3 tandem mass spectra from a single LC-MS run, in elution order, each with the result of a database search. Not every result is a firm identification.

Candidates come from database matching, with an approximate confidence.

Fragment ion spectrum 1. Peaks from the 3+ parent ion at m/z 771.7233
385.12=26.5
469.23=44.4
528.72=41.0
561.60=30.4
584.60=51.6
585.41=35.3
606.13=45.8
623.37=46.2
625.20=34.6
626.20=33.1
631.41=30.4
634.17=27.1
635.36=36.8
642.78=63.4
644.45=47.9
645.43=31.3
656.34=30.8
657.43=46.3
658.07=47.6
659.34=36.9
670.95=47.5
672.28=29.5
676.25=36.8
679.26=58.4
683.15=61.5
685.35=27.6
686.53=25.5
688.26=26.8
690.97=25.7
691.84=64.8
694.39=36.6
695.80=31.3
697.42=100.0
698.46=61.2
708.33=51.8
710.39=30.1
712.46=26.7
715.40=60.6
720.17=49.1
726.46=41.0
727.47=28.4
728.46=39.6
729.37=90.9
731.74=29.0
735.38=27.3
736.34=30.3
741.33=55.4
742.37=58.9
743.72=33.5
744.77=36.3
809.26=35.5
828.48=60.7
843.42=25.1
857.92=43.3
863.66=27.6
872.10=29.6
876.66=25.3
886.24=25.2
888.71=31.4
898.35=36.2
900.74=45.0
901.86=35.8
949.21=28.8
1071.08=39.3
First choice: ETSPQNSVVIIDMAMPSQPLR [good, 90%]
Calculated monoisotopic mass: 2312.1505 Da
Precursor mass error: -1.0 ppm
Matched intensity: 15%
Observed mass: 2312.148 Da
Assigned peaks: 385.12 y3, 657.43 b6, 697.42 y6, 736.34 y13++, 743.72 b14++, 809.26 b15++, 828.48 y7, 843.42 b8, 886.24 y16++

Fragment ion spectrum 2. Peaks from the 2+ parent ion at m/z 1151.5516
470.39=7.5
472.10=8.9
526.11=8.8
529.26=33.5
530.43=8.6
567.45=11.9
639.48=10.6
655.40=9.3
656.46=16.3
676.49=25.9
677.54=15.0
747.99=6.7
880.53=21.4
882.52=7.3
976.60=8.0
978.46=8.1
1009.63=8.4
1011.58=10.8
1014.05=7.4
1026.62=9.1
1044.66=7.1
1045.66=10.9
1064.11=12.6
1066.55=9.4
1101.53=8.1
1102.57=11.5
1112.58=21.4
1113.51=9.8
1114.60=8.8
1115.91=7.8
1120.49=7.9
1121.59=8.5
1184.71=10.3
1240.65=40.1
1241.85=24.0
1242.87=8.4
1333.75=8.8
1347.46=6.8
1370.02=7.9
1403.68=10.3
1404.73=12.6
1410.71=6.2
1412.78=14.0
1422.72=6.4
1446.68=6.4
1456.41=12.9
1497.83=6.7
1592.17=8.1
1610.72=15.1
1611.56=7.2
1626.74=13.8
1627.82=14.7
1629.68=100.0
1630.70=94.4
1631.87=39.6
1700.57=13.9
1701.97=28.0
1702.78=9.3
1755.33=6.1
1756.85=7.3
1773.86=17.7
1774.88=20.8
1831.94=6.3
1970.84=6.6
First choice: ATIANMAPEYGATMGFFPVDAK [firm, 99%]
Calculated monoisotopic mass: 2301.0810 Da
Precursor mass error: +3.3 ppm
Matched intensity: 58%
Observed mass: 2301.089 Da
Assigned peaks: 529.26 y5, 530.43 y5 isotope, 655.40 b7-H2O, 656.46 b7-NH3, 676.49 y6, 677.54 y6 isotope, 880.53 y8, 882.52 b9-NH3, 1011.58 y9, 1044.66 b10-H2O, 1101.53 b11-H2O, 1102.57 b11-NH3, 1112.58 y10, 1113.51 y10 isotope, 1115.91 y21++, 1240.65 y12, 1403.68 y13, 1404.73 b14-H2O, 1422.72 b14, 1626.74 b16, 1627.82 b16 isotope, 1629.68 y15, 1630.70 y15 isotope, 1756.85 b17-NH3, 1773.86 b17, 1774.88 b17 isotope, 1831.94 y17

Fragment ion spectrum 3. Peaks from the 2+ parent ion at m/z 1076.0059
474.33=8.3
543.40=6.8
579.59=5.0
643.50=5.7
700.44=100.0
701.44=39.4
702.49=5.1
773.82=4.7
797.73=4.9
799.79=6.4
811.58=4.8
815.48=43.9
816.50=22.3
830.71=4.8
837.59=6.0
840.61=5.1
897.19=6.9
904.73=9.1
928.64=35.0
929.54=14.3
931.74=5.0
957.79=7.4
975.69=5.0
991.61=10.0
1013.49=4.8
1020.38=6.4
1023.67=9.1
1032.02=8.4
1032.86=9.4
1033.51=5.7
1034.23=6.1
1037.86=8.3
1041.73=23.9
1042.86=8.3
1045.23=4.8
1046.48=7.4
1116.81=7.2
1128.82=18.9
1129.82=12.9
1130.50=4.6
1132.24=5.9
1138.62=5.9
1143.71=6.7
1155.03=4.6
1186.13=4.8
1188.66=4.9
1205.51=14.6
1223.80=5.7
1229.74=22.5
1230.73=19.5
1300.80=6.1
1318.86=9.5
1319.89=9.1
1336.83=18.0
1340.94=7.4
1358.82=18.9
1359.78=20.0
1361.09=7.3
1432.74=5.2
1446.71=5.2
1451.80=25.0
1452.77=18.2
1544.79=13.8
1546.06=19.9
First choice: GMTGM(ox)LWETSLLDPEEGIR [tentative, 60%]; alternatively GM(ox)TGMLWETSLLDPEEGIR [tentative, 40%]
Too few site-determining ions to place the modification firmly.
Observed mass: 2149.997 Da
Assigned peaks (best match): 474.33 y4, 700.44 y6, 701.44 y6 isotope, 815.48 y7, 816.50 y7 isotope, 928.64 y8, 929.54 y8 isotope, 931.74 y16++, 1023.67 y9-H2O or b9, 1041.73 y9, 1042.86 y9 isotope, 1128.82 y10, 1129.82 y10 isotope, 1223.80 b11, 1229.74 y11, 1230.73 y11 isotope, 1336.83 b12, 1340.94 y12-H2O, 1358.82 y12, 1359.78 y12 isotope, 1451.80 b13, 1452.77 b13 isotope, 1544.79 y13

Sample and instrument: The study covers Triticum aestivum and [Pennisetum] glaucum subsp. monodii. Sample conditions: extract: total protein, SDS-PAGE pre-fractionated, in-gel tryptic digest. Protease: trypsin. For these measurements the instrument was LTQ Orbitrap Elite and fragmentation was done by CID. Fragment masses are of low resolution, good to about 0.5 m/z.